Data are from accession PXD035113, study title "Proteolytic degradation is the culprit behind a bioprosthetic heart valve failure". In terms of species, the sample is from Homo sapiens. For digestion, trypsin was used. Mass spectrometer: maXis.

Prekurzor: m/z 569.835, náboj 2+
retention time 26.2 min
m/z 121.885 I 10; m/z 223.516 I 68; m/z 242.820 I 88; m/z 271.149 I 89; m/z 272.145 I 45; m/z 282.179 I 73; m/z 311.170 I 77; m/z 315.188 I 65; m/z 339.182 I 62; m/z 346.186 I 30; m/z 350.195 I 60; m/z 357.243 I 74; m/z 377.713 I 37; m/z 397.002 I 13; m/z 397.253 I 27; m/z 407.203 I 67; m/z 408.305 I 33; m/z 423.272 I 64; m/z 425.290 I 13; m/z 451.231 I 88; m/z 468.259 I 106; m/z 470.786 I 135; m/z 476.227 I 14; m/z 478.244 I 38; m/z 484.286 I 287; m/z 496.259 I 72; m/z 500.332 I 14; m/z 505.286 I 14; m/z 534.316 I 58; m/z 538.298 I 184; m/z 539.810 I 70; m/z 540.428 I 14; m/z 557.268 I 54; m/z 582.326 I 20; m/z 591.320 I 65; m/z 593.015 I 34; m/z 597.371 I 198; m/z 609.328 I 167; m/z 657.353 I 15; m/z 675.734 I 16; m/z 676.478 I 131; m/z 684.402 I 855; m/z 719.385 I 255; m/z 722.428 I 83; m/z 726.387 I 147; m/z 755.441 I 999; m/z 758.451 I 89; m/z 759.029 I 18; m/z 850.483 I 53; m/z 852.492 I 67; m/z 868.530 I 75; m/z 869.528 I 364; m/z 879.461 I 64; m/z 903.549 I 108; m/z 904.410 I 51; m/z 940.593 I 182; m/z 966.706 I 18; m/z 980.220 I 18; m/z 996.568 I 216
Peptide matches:
1. AAGALASLSHLK: firm, 99%
Modified residues: none; Formula: C50H87N15O15; Theoretical neutral mass: 1137.6506 Da; Explained intensity: 43%; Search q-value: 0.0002; Protein match: Immunoglobulin superfamily containing leucine-rich repeat protein (ISLR, O14498); Protein positions: 90-101; Taxon: Homo sapiens; Neutral mass: 1137.655 Da; Cleavage: one end was not made by the enzyme
Identified fragments:
- 397.25: y3
- 484.29: y4
- 534.32: y11 2+
- 597.37: y5
- 684.40: y6
- 755.44: y7
- 868.53: y8
- 879.46: b10
- 996.57: y10